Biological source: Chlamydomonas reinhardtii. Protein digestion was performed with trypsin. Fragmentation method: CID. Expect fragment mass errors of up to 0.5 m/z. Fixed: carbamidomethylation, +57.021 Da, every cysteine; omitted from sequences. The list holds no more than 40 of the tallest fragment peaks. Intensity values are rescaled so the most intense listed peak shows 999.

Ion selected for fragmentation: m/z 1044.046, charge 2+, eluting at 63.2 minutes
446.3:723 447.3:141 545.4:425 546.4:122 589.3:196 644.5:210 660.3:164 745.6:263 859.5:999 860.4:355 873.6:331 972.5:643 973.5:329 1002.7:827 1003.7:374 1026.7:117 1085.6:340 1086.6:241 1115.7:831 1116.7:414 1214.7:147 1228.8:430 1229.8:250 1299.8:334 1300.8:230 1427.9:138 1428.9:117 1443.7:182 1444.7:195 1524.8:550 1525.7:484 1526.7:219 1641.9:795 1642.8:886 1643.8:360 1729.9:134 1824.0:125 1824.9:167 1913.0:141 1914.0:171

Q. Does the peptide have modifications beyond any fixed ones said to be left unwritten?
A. Yes (acetylation on the N-terminus and oxidation on M5).

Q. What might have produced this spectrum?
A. [+42.0106]-AQEAM[+15.9949]AQAIIEQTVVSLAR 99%

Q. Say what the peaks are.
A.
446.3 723 y4
447.3 141 y4 M+1
545.4 425 y5
546.4 122 y5 M+1
589.3 196 b5
644.5 210 y6
660.3 164 b6
745.6 263 y7
859.5 999 b8
860.4 355 b8 M+1
873.6 331 y8
972.5 643 b9
973.5 329 b9 M+1
1002.7 827 y9
1003.7 374 y9 M+1
1026.7 117 ?
1085.6 340 b10
1086.6 241 b10 M+1
1115.7 831 y10
1116.7 414 y10 M+1
1214.7 147 b11
1228.8 430 y11
1229.8 250 y11 M+1
1299.8 334 y12
1300.8 230 y12 M+1
1427.9 138 y13
1428.9 117 y13 M+1
1443.7 182 b13
1444.7 195 b13 M+1
1524.8 550 b14-H2O
1525.7 484 b14-H2O M+1
1526.7 219 ?
1641.9 795 b15
1642.8 886 b15 M+1
1643.8 360 ?
1729.9 134 ?
1824.0 125 b17-H2O
1824.9 167 b17-NH3
1913.0 141 b18
1914.0 171 b18 M+1

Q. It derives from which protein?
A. Thioredoxin domain-containing protein (CHLRE_01g037800v5, A8HMA7), residues 2 to 20.

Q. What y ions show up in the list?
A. y4, y5, y6, y7, y8, y9, y10, y11, y12 and y13.